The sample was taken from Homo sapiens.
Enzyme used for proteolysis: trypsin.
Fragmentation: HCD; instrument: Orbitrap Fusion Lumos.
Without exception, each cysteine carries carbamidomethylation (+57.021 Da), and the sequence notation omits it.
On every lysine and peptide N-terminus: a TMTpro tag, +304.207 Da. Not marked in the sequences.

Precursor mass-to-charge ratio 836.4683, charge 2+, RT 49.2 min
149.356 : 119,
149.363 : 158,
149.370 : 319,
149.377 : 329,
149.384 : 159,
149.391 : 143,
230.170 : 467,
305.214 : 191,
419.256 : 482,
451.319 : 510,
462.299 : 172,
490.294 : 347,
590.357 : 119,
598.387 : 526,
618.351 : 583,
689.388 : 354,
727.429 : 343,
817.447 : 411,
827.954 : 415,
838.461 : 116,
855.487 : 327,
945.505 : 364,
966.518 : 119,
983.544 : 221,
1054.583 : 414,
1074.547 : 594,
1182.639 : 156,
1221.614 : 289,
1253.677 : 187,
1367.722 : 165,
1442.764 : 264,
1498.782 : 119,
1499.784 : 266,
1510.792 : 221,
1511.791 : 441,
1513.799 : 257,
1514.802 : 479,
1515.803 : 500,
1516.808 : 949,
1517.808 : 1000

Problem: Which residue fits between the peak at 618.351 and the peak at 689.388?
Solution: The peaks are 71.037 apart, matching alanine (A) with residue mass 71.037.

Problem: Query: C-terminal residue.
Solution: K, that is, lysine.

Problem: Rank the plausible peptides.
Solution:
- NAQAQQEFK 99%

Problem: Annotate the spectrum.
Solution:
y1: 451.319
y2: 598.387
y3: 727.429
y4: 855.487
y5: 983.544
y6: 1054.583
y7: 1182.639
y8: 1253.677
b1: 419.256
b2: 490.294
b3: 618.351
b4: 689.388
b5: 817.447
b6: 945.505
b7: 1074.547
b8: 1221.614
y4-NH3: 838.461
y5-NH3: 966.518
a2: 462.299
a3: 590.357
prec-NH3^2+: 827.954
tag ion: 305.214

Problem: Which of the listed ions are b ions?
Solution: b1, b2, b3, b4, b5, b6, b7 and b8.

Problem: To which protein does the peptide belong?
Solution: DnaJ homolog subfamily C member 7 (DNAJC7, Q99615), residues 129 to 137.

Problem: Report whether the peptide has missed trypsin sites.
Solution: No site was missed.